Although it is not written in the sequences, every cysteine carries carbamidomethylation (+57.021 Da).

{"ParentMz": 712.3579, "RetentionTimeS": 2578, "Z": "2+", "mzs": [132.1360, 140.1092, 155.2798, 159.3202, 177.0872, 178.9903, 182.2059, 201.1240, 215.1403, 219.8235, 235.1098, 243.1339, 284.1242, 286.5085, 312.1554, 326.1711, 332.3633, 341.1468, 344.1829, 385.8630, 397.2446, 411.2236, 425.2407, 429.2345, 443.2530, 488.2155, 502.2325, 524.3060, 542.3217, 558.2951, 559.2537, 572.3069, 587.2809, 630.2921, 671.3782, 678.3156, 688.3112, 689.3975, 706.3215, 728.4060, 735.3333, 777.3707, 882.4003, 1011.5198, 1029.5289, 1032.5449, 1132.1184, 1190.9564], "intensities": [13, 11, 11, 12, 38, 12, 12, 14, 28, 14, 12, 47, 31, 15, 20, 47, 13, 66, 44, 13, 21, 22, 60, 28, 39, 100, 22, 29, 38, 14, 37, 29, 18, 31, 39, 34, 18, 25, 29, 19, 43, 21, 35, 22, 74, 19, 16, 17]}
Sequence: IETVVFGPADFAAS (95%)
Modified residues: none
Molecular formula: C66H98N14O21
Calculated mass: 1422.7031 Da
From protein: Malyl-CoA lyase (mcl1, A0A0D8FWP4)
Species: Ferrimicrobium acidiphilum
Cleavage: one end was not made by the enzyme
Fragment matches:
  177.0872 y2
  201.1240 int(TV)
  215.1403 a2
  243.1339 b2
  284.1242 int(PAD)
  326.1711 b3-H2O
  341.1468 int(GPAD)
  344.1829 b3
  425.2407 b4-H2O
  429.2345 int(ETVV)
  443.2530 b4
  502.2325 int(PADFA)
  524.3060 b5-H2O
  542.3217 b5
  671.3782 b6-H2O
  678.3156 y7
  689.3975 b6
  728.4060 b7-H2O
  735.3333 y8
  882.4003 y9
  1011.5198 b10-H2O
  1029.5289 b10

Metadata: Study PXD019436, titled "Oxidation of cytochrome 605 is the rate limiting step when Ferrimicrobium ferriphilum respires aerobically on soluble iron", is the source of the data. The biological material was derived from Ferrimicrobium acidiphilum DSM 19497. Sample conditions: strain: DSM 19497; material: cells. Proteins were cut into peptides with trypsin. Instrument used: Orbitrap Fusion. Fragmentation used: HCD.